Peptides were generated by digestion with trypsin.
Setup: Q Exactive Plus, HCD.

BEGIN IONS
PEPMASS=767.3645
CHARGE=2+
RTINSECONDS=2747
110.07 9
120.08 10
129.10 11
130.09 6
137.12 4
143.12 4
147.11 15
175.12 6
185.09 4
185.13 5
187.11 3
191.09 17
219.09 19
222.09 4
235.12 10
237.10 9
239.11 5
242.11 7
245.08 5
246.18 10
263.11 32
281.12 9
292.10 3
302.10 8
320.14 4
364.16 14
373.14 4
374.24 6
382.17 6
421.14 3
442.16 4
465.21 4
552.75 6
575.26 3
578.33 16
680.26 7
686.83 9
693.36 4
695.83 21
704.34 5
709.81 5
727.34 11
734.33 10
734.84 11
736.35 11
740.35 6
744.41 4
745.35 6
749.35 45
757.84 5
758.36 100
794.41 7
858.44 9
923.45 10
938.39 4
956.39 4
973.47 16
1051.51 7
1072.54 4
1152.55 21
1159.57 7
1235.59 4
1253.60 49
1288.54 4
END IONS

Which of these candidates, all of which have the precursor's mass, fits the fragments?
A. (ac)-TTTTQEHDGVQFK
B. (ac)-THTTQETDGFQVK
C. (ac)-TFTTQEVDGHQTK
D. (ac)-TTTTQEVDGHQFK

(ac)-THTTQETDGFQVK, labeled B. Number of matched b and y ions: 6 for A, 15 for B, 2 for C and 3 for D.

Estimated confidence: fairly confident
Fragment assignments: {"precursor-H2O++": 758.36, "y11": 1253.60, "b2-H2O": 263.11, "y10": 1152.55, "y12++": 695.83, "y5": 578.33, "y1": 147.11, "b3-H2O": 364.16, "y1-H2O": 129.10, "y2": 246.18, "immonium F": 120.08, "y8": 923.45, "b2": 281.12, "y12-H2O++": 686.83, "immonium H": 110.07, "y9": 1051.51, "y7": 794.41, "b3": 382.17, "y1-NH3": 130.09, "y3": 374.24, "int. HT": 239.11, "b8-H2O": 938.39, "y6": 693.36, "b11": 1288.54, "b8": 956.39, "b4-H2O": 465.21, "y11-H2O": 1235.59}